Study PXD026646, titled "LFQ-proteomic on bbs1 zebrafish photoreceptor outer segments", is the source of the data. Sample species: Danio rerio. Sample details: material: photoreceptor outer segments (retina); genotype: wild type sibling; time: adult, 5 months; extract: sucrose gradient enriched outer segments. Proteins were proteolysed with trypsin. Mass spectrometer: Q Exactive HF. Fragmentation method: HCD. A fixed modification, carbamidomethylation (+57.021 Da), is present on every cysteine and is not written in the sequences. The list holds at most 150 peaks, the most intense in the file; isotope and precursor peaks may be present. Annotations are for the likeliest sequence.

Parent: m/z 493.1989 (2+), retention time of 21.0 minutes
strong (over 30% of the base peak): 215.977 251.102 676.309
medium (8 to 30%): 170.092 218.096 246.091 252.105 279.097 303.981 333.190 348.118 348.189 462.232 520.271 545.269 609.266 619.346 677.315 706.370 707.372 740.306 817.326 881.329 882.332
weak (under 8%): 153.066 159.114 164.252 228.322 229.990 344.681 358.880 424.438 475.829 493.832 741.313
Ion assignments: a2 = 218.096 | b2 = 246.091 | y3 = 333.190 | y4 = 462.232 | y5-CH4SO = 545.269 | y5 = 609.266 | y6-CH4SO = 676.309 | y6-CH4SO isotope = 677.315 | y6 = 740.306 | y6 isotope = 741.313
Ranking:
- NMMM(ox)ESAR, almost certain
Modified residues: oxidation on M4
Formula: C36H64N12O14S3
Theoretical neutral mass: 984.3827 Da
Intensity explained: 28%
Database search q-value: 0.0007
Protein match: ES1 protein, mitochondrial (es1, Q90257)
Residues: 97-104
Observed mass: 984.383 Da
Order not shown by the fragments: N1-M2, S6-R8
Probable co-eluting peptide: DYSVTANSK (2+, m/z 492.74): b2 = 279.097 | y3 = 348.189 | y5 = 520.271 | y6 = 619.346 | y7 = 706.370